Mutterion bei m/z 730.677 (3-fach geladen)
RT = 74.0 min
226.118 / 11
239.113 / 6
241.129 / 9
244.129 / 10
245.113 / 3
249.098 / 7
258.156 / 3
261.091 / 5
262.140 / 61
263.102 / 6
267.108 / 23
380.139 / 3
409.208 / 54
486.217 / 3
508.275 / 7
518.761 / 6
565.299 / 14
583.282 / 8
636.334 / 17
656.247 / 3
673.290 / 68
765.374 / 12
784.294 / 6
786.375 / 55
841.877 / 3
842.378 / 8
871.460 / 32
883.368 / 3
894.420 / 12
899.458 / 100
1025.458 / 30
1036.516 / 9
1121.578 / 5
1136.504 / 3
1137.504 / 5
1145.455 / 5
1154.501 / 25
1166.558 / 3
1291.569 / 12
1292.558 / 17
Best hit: TREGNDLIHEMEEAGVFDK - very high, 99%
Modified residues: none
Elemental formula: C92H144N26O34S
Calculated mass: 2189.0059 Da
Matched intensity: 89%
Bond coverage: 13 of 18
Observed mass: 2189.009 Da
Order not fixed by the main ion series: T1-R2, E3-D6, D18-K19
Labelled peaks: 262.140 is y2+; 409.208 is y3+; 508.275 is y4+; 565.299 is y5+; 636.334 is y6+; 765.374 is y7+; 894.420 is y8+; 1025.458 is y9+; 1154.501 is y10+; 1291.569 is y11+; 258.156 is b2+; 673.290 is b6+; 786.375 is b7+; 899.458 is b8+; 1036.516 is b9+; 518.761 is b9++; 583.282 is b10++; 841.877 is b15++; 244.129 is y2-H2O+; 245.113 is y2-NH3+; 241.129 is b2-NH3+; 871.460 is a8+; 239.113 is int HE-CO; 249.098 is int HE-H2O; 261.091 is int EM; 263.102 is int FD; 267.108 is int HE

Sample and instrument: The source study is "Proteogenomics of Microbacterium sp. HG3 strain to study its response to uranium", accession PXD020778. Taxonomy: Microbacterium sp. Sample conditions: strain: HG3. The digestion used trypsin. Instrument | Q Exactive HF.